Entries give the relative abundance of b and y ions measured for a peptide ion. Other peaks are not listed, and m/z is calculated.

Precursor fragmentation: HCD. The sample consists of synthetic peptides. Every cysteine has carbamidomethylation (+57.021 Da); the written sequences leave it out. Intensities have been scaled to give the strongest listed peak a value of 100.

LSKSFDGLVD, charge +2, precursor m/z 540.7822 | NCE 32
134.045 (21) [y1] 201.123 (7) [b2] 233.113 (55) [y2] 329.218 (3) [b3] 416.250 (5) [b4]
424.729 (6) [b8(2+)] 563.319 (3) [b5] 678.346 (15) [b6] 735.367 (68) [b7] 848.451 (100) [b8]
880.441 (10) [y8] 967.473 (11) [y9]

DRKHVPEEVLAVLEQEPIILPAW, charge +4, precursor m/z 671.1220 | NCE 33
205.097 (67) [y1] 272.135 (1) [b2] 276.134 (22) [y2] 373.187 (83) [y3] 400.230 (2) [b3]
425.567 (1) [b11(3+)] 458.589 (2) [b12(3+)] 486.271 (11) [y4] 537.289 (3) [b4] 539.298 (5) [b14(3+)]
545.786 (11) [b9(2+)] 581.984 (2) [b15(3+)] 602.328 (19) [b10(2+)] 624.999 (11) [b16(3+)] 636.358 (16) [b5]
637.846 (81) [b11(2+)] 657.350 (2) [b17(3+)] 687.380 (100) [b12(2+)] 743.922 (39) [b13(2+)] 808.444 (23) [b14(2+)]
872.473 (13) [b15(2+)] 936.994 (33) [b16(2+)] 985.521 (3) [b17(2+)] 1042.063 (13) [b18(2+)] 1090.564 (2) [b9]
1098.605 (5) [b19(2+)] 1155.147 (1) [b20(2+)] 1203.648 (1) [b10] 1274.685 (1) [b11]

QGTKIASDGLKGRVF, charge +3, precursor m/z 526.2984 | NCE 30
166.086 (100) [y1] 186.087 (5) [b2] 303.690 (16) [y5(2+)] 360.232 (5) [y6(2+)] 388.742 (84) [y7(2+)]
446.256 (3) [y8(2+)] 478.277 (41) [y4] 489.772 (11) [y9(2+)] 525.291 (41) [y10(2+)] 550.309 (8) [b11(2+)]
578.820 (3) [b12(2+)] 581.833 (32) [y11(2+)] 606.372 (35) [y5] 645.880 (11) [y12(2+)] 696.404 (11) [y13(2+)]
724.915 (8) [y14(2+)] 776.478 (5) [y7] 801.410 (5) [b8] 978.537 (3) [y9] 1049.574 (3) [y10]

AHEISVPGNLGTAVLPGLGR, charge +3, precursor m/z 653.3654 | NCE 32
175.119 (2) [y1] 209.103 (21) [b2] 250.153 (14) [y5(2+)] 306.695 (1) [y6(2+)] 338.146 (21) [b3]
396.206 (2) [b8(2+)] 402.246 (6) [y4] 451.230 (16) [b4] 453.227 (6) [b9(2+)] 499.299 (100) [y5]
509.769 (14) [b10(2+)] 538.262 (11) [b5] 588.804 (4) [b12(2+)] 612.383 (50) [y6] 637.330 (45) [b6]
661.383 (2) [y14(2+)] 711.451 (56) [y7] 782.488 (31) [y8] 791.405 (5) [b8] 883.536 (20) [y9]
905.448 (24) [b9] 940.557 (45) [y10] 1018.532 (5) [b10] 1053.641 (1) [y11] 1075.553 (2) [b11]
1247.638 (4) [b13]

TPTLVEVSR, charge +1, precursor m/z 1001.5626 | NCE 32
175.119 (78) [y1] 199.108 (14) [b2] 262.151 (20) [y2] 300.155 (20) [b3] 361.219 (84) [y3]
413.239 (49) [b4] 512.308 (53) [b5] 641.350 (100) [b6] 740.419 (39) [b7] 803.462 (20) [y7]
827.451 (15) [b8] 900.515 (24) [y8]

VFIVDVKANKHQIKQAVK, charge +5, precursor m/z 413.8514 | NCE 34
147.113 (100) [y1] 246.181 (29) [y2] 247.144 (42) [b2] 317.218 (25) [y3] 317.863 (3) [y8(3+)]
360.228 (8) [b3] 398.575 (2) [y10(3+)] 401.247 (2) [b7(2+)] 407.761 (5) [y7(2+)] 422.254 (5) [y11(3+)]
445.277 (23) [y4] 464.953 (33) [y12(3+)] 476.290 (36) [y8(2+)] 497.975 (42) [y13(3+)] 536.318 (35) [y14(3+)]
540.338 (14) [y9(2+)] 569.341 (37) [y15(3+)] 573.372 (28) [y5] 597.359 (18) [y10(2+)] 607.035 (4) [y16(3+)]
607.356 (4) [b16(3+)] 632.878 (75) [y11(2+)] 686.456 (21) [y6] 696.925 (54) [y12(2+)] 746.460 (16) [y13(2+)]
803.973 (21) [y14(2+)] 814.515 (21) [y7] 853.507 (4) [y15(2+)] 951.573 (17) [y8] 1193.711 (3) [y10]
1264.748 (3) [y11]

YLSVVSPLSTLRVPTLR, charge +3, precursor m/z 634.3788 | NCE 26
277.155 (16) [b2] 364.187 (5) [b3] 463.255 (1) [b4] 626.890 (8) [y11(2+)] 670.406 (26) [y12(2+)]
719.941 (39) [y13(2+)] 769.475 (12) [y14(2+)] 812.991 (100) [y15(2+)] 869.533 (5) [y16(2+)]

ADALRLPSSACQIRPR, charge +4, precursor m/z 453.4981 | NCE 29
175.119 (3) [y1] 187.071 (10) [b2] 258.108 (2) [b3] 272.172 (2) [y2] 391.205 (3) [y10(3+)]
415.227 (2) [y6(2+)] 450.745 (3) [y7(2+)] 480.933 (9) [y12(3+)] 494.261 (7) [y8(2+)] 518.628 (20) [y13(3+)]
527.294 (3) [b5] 537.777 (11) [y9(2+)] 542.307 (100) [y14(3+)] 580.649 (66) [y15(3+)] 586.304 (15) [y10(2+)]
640.378 (3) [b6] 642.846 (3) [y11(2+)]

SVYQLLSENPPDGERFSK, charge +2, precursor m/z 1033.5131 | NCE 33
187.108 (11) [b2] 350.171 (14) [b3] 381.213 (2) [y3] 478.230 (24) [b4] 516.759 (2) [y9(2+)]
537.314 (9) [y4] 591.314 (27) [b5] 704.398 (6) [b6] 723.378 (52) [y6] 738.360 (2) [y13(2+)]
791.430 (1) [b7] 794.902 (4) [y14(2+)] 838.405 (5) [y7] 858.931 (2) [y15(2+)] 920.472 (1) [b8]
935.458 (18) [y8] 940.463 (9) [y16(2+)] 1032.511 (100) [y9] 1146.554 (31) [y10] 1275.596 (12) [y11]
1362.628 (47) [y12] 1475.713 (25) [y13] 1588.797 (9) [y14]